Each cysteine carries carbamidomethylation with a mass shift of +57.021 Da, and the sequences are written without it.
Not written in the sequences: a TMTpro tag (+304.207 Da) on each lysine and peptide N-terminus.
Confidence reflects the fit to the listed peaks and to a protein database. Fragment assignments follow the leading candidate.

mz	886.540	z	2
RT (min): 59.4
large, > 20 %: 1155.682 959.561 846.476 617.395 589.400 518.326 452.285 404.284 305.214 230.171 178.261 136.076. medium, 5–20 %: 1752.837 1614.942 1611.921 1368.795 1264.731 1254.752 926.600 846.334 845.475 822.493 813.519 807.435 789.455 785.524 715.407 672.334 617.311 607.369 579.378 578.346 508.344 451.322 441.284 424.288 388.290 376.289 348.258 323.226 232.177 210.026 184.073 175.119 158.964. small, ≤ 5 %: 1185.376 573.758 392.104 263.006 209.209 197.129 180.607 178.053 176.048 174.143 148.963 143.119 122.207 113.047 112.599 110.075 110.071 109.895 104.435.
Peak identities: 1155.68 = y9; 518.33 = b2; 617.40 = b3; 846.48 = y6; 404.28 = b1; 589.40 = a3; 959.56 = y7; 305.21 = whole tag; 376.29 = a1; 451.32 = y1; 813.52 = b5; 789.46 = y5; 715.41 = y4-NH3; 1368.80 = y11; 926.60 = b6; 578.35 = y9^2; 1254.75 = y10; 579.38 = y3; 508.34 = y2; 785.52 = a5; 1264.73 = b10; 197.13 = internal VP; 110.07 = Imm-H
Suggested sequence: VNVPVIGGH(ox)AGK (75%) / another sequence or form (25%)
Neutral mass: 1771.065 Da

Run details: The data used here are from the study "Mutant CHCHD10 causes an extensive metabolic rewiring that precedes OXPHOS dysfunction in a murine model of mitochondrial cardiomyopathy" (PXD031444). Biological source: Mus musculus. Sample conditions: material: heart. Digestion enzyme: trypsin. Instrument: Orbitrap Fusion Lumos, HCD.